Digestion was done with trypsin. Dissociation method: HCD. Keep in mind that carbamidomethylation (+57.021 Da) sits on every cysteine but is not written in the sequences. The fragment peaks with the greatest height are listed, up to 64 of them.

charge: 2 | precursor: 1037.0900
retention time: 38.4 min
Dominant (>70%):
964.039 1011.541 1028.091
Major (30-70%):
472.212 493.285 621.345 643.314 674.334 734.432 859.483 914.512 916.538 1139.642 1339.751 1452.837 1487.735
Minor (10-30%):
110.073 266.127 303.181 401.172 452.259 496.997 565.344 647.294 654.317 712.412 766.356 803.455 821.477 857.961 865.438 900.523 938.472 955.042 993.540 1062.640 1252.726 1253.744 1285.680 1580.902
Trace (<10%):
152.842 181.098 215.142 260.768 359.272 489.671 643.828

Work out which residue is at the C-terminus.
K (lysine).

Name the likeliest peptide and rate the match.
EIIHQLSIKPMAHSELVK
Confidence in the match: 99%

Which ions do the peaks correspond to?
  359.27 y3
  712.41 y6
  1011.54 y9
  1139.64 y10
  1252.73 y11
  1339.75 y12
  1452.84 y13
  1580.90 y14
  859.48 y15²⁺
  493.29 b4
  621.35 b5
  734.43 b6
  821.48 b7
  1062.64 b9
  857.96 b15²⁺
  914.51 b16²⁺
  964.04 b17²⁺
  993.54 y9-H2O
  803.46 b7-H2O
  916.54 b8-H2O
  955.04 b17-H2O²⁺
  215.14 a2
  1028.09 p-H2O²⁺
  266.13 internal HQ
  110.07 imm(H)